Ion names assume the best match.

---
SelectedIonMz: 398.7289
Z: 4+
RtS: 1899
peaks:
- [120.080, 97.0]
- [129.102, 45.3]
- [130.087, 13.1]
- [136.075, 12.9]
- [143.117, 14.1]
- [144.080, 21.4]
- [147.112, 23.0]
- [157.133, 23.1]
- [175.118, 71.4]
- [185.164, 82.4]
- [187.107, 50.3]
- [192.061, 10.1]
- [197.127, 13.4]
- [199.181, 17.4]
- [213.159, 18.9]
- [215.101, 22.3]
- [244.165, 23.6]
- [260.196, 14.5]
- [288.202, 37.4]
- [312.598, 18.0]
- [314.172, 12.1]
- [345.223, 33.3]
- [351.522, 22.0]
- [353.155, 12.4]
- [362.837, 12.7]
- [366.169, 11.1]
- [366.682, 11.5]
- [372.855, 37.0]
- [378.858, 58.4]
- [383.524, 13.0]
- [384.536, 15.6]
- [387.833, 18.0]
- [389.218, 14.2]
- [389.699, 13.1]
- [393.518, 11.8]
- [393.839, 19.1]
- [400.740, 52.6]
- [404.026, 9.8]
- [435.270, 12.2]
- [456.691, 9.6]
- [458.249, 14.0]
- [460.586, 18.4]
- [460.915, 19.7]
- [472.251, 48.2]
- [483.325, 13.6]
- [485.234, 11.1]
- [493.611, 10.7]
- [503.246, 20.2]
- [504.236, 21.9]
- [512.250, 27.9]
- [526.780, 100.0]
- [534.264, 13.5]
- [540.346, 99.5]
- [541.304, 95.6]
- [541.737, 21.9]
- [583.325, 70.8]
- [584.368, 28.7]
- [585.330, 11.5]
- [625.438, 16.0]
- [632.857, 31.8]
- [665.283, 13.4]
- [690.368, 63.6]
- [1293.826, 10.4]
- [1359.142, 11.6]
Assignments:
  526.780 y8²⁺
  540.346 b5
  185.164 a2
  175.118 y1
  583.325 y9²⁺
  690.368 y11²⁺
  400.740 y6²⁺
  288.202 y2
  632.857 y10²⁺
  351.522 y8³⁺
  213.159 b2
  460.586 y11³⁺
  389.218 y9³⁺
  458.249 y7²⁺
  314.172 internal VDV
  493.611 y12³⁺
Candidate: LVDVIHDNREIIR, 0.99
Elemental formula: C69H118N22O21 | Share of listed intensity explained: 39% | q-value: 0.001 | Source protein: Uso1_p115_head domain-containing protein (uso-1, G5EGG0) | Location: 231-243 | Species: Caenorhabditis elegans | Measured neutral mass: 1590.886 Da | Order taken from the database: N8-I11

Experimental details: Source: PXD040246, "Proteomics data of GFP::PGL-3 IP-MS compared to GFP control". The sample is from Caenorhabditis elegans. Experimental condition: material: embryos; treatment: heat stress (26 °C); extract: GFP-Trap immunoprecipitation. Protein cleavage by trypsin. Fragmentation was carried out by HCD, with Orbitrap Exploris 480 as the instrument.